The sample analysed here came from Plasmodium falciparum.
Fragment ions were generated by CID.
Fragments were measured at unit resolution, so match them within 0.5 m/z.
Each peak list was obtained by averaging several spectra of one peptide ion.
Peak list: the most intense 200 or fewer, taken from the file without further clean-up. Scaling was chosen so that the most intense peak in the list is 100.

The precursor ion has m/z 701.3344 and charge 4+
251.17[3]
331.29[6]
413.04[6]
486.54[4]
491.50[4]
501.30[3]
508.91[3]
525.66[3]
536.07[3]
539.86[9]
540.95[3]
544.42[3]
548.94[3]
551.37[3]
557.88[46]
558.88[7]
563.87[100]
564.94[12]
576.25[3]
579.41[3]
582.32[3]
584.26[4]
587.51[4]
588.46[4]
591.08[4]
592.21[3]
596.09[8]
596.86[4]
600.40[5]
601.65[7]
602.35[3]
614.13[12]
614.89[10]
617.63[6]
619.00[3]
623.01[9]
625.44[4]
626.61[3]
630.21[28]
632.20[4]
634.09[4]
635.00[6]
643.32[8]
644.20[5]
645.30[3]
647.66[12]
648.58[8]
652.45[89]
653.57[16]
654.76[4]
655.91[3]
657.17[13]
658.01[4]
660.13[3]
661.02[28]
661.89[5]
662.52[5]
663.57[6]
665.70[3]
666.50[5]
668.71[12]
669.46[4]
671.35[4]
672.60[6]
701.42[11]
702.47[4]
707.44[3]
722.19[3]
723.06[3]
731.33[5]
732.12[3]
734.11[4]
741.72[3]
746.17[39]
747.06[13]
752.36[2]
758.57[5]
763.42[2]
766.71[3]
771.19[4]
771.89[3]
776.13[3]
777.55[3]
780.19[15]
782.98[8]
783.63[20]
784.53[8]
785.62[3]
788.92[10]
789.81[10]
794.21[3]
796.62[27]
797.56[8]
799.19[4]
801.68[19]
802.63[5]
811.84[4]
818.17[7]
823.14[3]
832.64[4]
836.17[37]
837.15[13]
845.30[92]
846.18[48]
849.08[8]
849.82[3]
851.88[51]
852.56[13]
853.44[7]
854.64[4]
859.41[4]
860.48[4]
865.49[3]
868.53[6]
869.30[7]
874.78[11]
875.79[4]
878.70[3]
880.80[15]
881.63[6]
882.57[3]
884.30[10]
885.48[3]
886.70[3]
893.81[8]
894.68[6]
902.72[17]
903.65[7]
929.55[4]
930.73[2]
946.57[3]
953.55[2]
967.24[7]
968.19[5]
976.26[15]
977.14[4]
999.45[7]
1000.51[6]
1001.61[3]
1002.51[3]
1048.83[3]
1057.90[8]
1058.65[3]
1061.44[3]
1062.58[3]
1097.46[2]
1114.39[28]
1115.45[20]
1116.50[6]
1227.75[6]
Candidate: YSTSHIYFDPTVASYAYYNLDRR [99%]
Mods: none | Formula: C129H180N32O39 | Theoretical neutral mass: 2801.3085 Da | Bond coverage: 9 of 22
Peaks accounted for:
- 557.88: b(9)++
- 563.87: y(14)+++
- 576.25: b(5)+
- 647.66: b(11)-H2O++
- 657.17: b(11)++
- 661.02: y(10)++
- 746.17: y(12)++
- 788.92: y(19)+++
- 796.62: y(13)++
- 836.17: y(6)+
- 837.15: y(6)+ isotope
- 845.30: y(14)++
- 902.72: y(15)++ or b(16)++
- 976.26: y(16)++
- 1057.90: y(17)++
- 1114.39: b(9)+
- 1115.45: b(9)+ isotope